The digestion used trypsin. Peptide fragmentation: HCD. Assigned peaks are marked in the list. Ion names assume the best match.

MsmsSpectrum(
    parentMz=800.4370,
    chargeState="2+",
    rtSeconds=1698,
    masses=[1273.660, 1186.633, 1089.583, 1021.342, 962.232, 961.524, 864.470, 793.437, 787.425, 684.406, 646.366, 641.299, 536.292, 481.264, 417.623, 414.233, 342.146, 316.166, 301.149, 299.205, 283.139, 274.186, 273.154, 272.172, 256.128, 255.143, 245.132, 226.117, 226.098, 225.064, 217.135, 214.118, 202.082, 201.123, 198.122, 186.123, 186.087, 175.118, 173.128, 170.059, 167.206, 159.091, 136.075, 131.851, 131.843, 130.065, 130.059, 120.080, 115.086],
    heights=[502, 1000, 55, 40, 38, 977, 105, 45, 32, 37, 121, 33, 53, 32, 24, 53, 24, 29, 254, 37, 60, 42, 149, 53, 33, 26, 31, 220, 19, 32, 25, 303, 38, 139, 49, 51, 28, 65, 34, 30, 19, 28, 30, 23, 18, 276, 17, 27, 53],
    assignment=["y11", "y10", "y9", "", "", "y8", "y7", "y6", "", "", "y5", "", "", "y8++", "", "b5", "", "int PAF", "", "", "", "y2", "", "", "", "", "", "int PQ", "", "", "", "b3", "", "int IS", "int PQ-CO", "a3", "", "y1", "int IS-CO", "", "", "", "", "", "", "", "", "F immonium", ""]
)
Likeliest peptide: GGVISPQPAFMQLVR
Certainty: 0.99
Mods: none | Calculated monoisotopic mass: 1598.8603 Da | Backbone bonds with an ion: 10 of 14 | Residues whose order the peaks leave open: G1-V3, M11-L13